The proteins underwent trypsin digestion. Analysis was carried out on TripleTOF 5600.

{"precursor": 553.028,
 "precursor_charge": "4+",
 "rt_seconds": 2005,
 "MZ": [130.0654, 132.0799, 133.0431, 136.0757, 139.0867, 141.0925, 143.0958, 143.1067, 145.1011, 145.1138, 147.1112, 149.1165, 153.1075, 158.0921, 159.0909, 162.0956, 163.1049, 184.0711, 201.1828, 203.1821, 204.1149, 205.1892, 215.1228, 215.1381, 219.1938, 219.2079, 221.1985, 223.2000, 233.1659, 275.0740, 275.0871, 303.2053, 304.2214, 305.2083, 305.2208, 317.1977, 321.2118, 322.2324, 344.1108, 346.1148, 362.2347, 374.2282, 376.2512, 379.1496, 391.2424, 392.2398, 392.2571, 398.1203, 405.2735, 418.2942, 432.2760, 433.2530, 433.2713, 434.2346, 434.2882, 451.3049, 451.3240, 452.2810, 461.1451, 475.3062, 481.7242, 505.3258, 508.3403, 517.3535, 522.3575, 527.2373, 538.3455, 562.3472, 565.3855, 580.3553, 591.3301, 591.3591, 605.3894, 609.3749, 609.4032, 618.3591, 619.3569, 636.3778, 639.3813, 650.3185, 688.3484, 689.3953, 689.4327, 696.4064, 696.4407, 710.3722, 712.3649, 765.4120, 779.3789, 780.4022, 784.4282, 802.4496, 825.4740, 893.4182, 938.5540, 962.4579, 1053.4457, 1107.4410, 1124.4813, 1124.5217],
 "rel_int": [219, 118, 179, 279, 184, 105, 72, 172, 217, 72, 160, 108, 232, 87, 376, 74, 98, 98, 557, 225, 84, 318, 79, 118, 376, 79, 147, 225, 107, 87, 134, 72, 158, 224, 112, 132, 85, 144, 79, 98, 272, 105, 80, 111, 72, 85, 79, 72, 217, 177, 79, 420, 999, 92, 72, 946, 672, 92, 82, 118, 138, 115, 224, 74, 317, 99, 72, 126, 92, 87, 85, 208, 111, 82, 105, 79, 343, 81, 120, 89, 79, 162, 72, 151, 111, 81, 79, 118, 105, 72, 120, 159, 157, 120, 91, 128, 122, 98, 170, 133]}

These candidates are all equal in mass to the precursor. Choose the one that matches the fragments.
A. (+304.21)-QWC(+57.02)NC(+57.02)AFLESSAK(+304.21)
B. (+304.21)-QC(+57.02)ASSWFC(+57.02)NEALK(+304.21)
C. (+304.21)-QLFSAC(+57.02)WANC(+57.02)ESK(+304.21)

Answer: A ((+304.21)-QWC(+57.02)NC(+57.02)AFLESSAK(+304.21)). Matched fragment ions of the b and y series: 11 for A, 2 for B and 3 for C.

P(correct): 99%
Peak identities: {"b1": 433.2713, "y1": 451.3240, "imm W": 159.0909, "b2": 619.3569, "y2": 522.3575, "a1": 405.2735, "a2": 591.3591, "imm C(cam)": 133.0431, "b6": 1124.4813, "y5": 825.4740, "y4": 696.4064, "b5": 1053.4457, "b4": 893.4182, "y2-NH3": 505.3258, "b3": 779.3789, "y6": 938.5540, "y9-NH3 2+": 650.3185, "y1-NH3": 434.2882}